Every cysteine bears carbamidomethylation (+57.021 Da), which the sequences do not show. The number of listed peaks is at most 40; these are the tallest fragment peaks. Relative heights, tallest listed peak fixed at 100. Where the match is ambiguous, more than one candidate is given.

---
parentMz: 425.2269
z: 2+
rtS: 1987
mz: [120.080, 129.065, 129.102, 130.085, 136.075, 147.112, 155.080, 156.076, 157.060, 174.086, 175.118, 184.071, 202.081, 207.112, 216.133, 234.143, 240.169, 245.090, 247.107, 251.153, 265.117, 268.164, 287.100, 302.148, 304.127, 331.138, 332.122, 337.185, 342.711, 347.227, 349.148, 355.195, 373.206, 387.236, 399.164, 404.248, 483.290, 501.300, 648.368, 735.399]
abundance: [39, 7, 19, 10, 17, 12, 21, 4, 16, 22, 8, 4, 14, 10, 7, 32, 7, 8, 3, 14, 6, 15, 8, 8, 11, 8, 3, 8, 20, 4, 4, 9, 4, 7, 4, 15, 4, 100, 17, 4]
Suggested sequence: NSFPGISK
Estimated confidence: high
Modified residues: none
Formula: C38H60N10O12
Theoretical neutral mass: 848.4392 Da
Error: +0.0 ppm
Cleavages seen: 7 of 7
From protein: Dolichyl-diphosphooligosaccharide--protein glycosyltransferase subunit OST2 (OST2, P46964)
Residues: 100-107
Taxon: Saccharomyces cerevisiae
Observed mass: 848.439 Da
Residues the ladder does not order: none
Peak labels:
- 147.112: y(1)
- 234.143: y(2)
- 347.227: y(3)
- 404.248: y(4)
- 501.300: y(5)
- 251.153: y(5)(2+)
- 648.368: y(6)
- 735.399: y(7)
- 202.081: b(2)
- 349.148: b(3)
- 129.102: y(1)-H2O
- 130.085: y(1)-NH3
- 216.133: y(2)-H2O
- 483.290: y(5)-H2O
- 184.071: b(2)-H2O
- 331.138: b(3)-H2O
- 332.122: b(3)-NH3
- 174.086: a(2)
- 155.080: int PG
- 268.164: int PGI
- 302.148: int FPG
- 355.195: int PGIS
- 120.080: imm(F)

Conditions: Material from Saccharomyces cerevisiae was analysed. Conditions of this sample: strain: BY4742 derivative; material: purified oligosaccharyltransferase complex; genotype: OST3 complex only (ost6 deletion, OST3 overexpression, OST4-1D4 tag); extract: tryptic peptides, EndoH deglycosylated. Enzymatic digestion was performed using trypsin. Recorded with HCD fragmentation (instrument: Q Exactive).